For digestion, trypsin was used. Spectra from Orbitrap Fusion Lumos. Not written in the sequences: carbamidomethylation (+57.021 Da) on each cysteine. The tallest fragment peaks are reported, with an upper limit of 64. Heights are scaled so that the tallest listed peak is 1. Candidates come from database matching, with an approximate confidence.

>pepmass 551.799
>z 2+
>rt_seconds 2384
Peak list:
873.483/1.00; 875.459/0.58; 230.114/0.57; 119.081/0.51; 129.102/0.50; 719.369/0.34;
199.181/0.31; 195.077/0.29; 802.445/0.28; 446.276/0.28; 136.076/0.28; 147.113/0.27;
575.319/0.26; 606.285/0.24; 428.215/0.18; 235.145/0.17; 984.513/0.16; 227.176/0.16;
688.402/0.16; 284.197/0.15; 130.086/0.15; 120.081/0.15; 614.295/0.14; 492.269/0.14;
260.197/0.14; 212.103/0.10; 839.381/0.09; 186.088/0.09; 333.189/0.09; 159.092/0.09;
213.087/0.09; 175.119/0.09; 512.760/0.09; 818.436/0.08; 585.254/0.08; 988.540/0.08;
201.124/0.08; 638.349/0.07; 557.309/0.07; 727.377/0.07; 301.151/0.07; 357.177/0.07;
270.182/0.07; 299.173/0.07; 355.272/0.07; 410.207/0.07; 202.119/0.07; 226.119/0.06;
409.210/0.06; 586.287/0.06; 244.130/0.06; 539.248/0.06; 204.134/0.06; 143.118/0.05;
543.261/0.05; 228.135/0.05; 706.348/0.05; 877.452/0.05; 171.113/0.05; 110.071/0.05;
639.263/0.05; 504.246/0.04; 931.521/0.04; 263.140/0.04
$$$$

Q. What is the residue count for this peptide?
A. Peptide length = 9 residues.

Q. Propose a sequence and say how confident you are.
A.
* TQANIEWLK (confident)

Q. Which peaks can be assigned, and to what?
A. y1 147.113 | y2 260.197 | y3 446.276 | y4 575.319 | y5 688.402 | y6 802.445 | y7 873.483 | b2 230.114 | b3 301.151 | y1-H2O 129.102 | y1-NH3 130.086 | y4-H2O 557.309 | y8-NH3 984.513 | y8-H2O²⁺ 492.269 | b2-H2O 212.103 | b2-NH3 213.087 | a2 202.119 | int. ANI 299.173 | int. NIE 357.177 | int. ANIE 428.215 | imm(W) 159.092

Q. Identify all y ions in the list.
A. y1, y2, y3, y4, y5, y6 and y7.